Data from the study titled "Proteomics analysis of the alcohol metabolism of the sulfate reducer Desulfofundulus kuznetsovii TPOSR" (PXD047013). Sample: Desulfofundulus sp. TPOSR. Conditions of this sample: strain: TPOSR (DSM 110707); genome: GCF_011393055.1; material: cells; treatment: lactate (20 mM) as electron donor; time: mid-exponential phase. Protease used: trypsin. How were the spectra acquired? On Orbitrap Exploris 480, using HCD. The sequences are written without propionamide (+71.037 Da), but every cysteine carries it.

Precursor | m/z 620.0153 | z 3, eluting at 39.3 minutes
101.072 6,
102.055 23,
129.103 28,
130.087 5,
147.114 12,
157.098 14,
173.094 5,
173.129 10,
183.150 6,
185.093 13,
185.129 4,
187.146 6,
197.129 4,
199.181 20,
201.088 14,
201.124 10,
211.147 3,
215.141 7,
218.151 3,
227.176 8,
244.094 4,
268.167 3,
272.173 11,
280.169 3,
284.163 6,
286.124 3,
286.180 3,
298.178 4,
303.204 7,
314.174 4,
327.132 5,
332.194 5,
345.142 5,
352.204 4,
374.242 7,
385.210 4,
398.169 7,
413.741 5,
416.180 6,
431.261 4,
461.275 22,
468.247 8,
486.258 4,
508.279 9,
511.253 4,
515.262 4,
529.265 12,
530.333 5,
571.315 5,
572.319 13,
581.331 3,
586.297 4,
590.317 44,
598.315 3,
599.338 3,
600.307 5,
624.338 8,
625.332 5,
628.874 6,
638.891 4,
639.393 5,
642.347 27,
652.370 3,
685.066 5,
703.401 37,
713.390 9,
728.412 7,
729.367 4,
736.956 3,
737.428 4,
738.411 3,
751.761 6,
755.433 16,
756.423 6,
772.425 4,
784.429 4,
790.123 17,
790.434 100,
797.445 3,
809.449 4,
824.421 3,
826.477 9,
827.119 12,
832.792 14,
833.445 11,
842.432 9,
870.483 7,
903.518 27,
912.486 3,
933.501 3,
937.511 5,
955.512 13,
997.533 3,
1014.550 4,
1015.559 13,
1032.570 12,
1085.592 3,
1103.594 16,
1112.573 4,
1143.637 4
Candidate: LIDQTAIAELSLESAGVK, near certain
Mods: none
Molecular formula: C81H140N20O29
Error: +7.8 ppm
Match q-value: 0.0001
Observed mass: 1857.024 Da
Residues whose order the peaks leave open: D3-T5, G16-V17
Fragment assignments: 147.114: y1, 303.204: y3, 374.242: y4, 461.275: y5, 590.317: y6, 703.401: y7, 352.204: y7^2, 790.434: y8, 903.518: y9, 1032.570: y10, 1103.594: y11, 227.176: b2, 571.315: b5, 642.347: b6, 755.433: b7, 826.477: b8, 955.512: b9, 129.103: y1-18, 130.087: y1-17, 286.180: y3-17, 772.425: y8-18, 1014.550: y10-18, 1085.592: y11-18, 624.338: b6-18, 737.428: b7-18, 738.411: b7-17, 809.449: b8-17, 937.511: b9-18, 199.181: a2, 157.098: internal GV, 173.094: internal TA, 173.129: internal LS-28, 185.129: internal AI, 201.088: internal AE, 201.124: internal LS, 244.094: internal DQ, 314.174: internal IAE, 327.132: internal DQT-18, 345.142: internal DQT, 385.210: internal AIAE, 416.180: internal DQTA, 101.072: immonium Q, 102.055: immonium E